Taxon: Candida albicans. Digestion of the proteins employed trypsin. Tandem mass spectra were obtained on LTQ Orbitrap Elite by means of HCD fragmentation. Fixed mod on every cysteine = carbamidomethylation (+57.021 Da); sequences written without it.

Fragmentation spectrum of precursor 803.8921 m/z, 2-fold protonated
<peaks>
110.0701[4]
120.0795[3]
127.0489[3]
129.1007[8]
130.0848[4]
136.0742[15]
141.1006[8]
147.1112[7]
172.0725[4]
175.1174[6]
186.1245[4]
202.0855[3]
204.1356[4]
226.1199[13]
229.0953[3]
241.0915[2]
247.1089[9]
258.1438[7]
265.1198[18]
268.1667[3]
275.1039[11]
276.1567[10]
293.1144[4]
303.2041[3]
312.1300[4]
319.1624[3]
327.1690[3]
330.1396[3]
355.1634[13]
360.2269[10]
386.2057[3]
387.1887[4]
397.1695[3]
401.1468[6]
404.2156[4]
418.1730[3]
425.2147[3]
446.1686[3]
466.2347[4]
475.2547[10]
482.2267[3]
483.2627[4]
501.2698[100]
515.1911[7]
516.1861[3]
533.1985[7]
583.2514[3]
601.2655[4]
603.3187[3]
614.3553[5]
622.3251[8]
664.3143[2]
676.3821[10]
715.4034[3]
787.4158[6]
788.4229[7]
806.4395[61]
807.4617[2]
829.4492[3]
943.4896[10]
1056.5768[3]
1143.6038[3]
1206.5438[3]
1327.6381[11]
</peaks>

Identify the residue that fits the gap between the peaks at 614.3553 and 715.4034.
Gap 101.0481: threonine (T), residue mass 101.0477.

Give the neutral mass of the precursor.
1605.770 Da, which is the difference m/z − 1.00728 multiplied by 2.

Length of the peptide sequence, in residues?
A total of 14 residues.

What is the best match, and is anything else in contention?
EYGNSINNTIPQEK [confident]

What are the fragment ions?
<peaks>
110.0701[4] unknown
120.0795[3] unknown
127.0489[3] unknown
129.1007[8] unknown
130.0848[4] y1-17
136.0742[15] immonium Y
141.1006[8] unknown
147.1112[7] y1
172.0725[4] internal GN
175.1174[6] unknown
186.1245[4] unknown
202.0855[3] internal NS
204.1356[4] unknown
226.1199[13] internal PQ
229.0953[3] internal NN
241.0915[2] unknown
247.1089[9] unknown
258.1438[7] y2-18
265.1198[18] a2
268.1667[3] unknown
275.1039[11] b2-18
276.1567[10] y2
293.1144[4] b2
303.2041[3] unknown
312.1300[4] unknown
319.1624[3] unknown
327.1690[3] unknown
330.1396[3] unknown
355.1634[13] internal PQE
360.2269[10] unknown
386.2057[3] y3-18
387.1887[4] y3-17
397.1695[3] unknown
401.1468[6] unknown
404.2156[4] y3
418.1730[3] unknown
425.2147[3] unknown
446.1686[3] b4-18
466.2347[4] unknown
475.2547[10] unknown
482.2267[3] unknown
483.2627[4] y4-18
501.2698[100] y4
515.1911[7] unknown
516.1861[3] unknown
533.1985[7] b5-18
583.2514[3] unknown
601.2655[4] unknown
603.3187[3] unknown
614.3553[5] y5
622.3251[8] unknown
664.3143[2] unknown
676.3821[10] unknown
715.4034[3] y6
787.4158[6] unknown
788.4229[7] unknown
806.4395[61] unknown
807.4617[2] unknown
829.4492[3] y7
943.4896[10] y8
1056.5768[3] y9
1143.6038[3] y10
1206.5438[3] unknown
1327.6381[11] unknown
</peaks>

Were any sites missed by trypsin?
Missed cleavages: none.

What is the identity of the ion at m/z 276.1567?
At m/z 276.1567: y2, corresponding to the last 2 residues (EK), charge 1+.

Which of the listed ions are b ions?
b2.